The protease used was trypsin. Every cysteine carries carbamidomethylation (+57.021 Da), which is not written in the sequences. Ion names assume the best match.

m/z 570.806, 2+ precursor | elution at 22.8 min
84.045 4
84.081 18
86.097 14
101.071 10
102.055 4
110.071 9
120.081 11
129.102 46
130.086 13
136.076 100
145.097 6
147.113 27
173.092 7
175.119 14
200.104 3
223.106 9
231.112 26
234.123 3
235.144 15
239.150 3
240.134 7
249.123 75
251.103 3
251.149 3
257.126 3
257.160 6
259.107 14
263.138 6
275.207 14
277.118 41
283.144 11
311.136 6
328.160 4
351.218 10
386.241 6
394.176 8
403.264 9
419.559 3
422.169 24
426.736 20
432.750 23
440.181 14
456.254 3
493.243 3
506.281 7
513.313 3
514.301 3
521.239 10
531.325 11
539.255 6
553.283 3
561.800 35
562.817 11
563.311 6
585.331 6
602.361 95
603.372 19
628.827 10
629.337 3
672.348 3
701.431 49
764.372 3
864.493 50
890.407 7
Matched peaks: y1 (147.113); y2 (275.207); y3 (403.264); y4 (531.325); y5 (602.361); y6 (701.431); y6^2+ (351.218); y7 (864.493); y7^2+ (432.750); y8^2+ (506.281); b2 (277.118); b3 (440.181); b4 (539.255); y1-H2O (129.102); y1-NH3 (130.086); y3-NH3 (386.241); y4-H2O (513.313); y4-NH3 (514.301); y5-NH3 (585.331); b2-H2O (259.107); b3-H2O (422.169); b4-H2O (521.239); a1 (102.055); a2 (249.123); precursor-H2O^2+ (561.800); AQ internal (200.104); YV-CO internal (235.144); QQ internal (257.126); QK internal (257.160); YV internal (263.138); FY-CO internal (283.144); FY internal (311.136); AQQ internal (328.160); AQQK internal (456.254); Imm-E-H2O (84.045); Imm-K-NH3 (84.081); Imm-Q (101.071); Imm-F (120.081); Imm-Y (136.076)
Best match: EFYVAQQKK
Conf.: near certain
Not ruled out: -
Mods: none | Chemical formula: C53H81N13O15 | Bond coverage: 8 of 8 | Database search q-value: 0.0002 | Order not shown by the fragments: none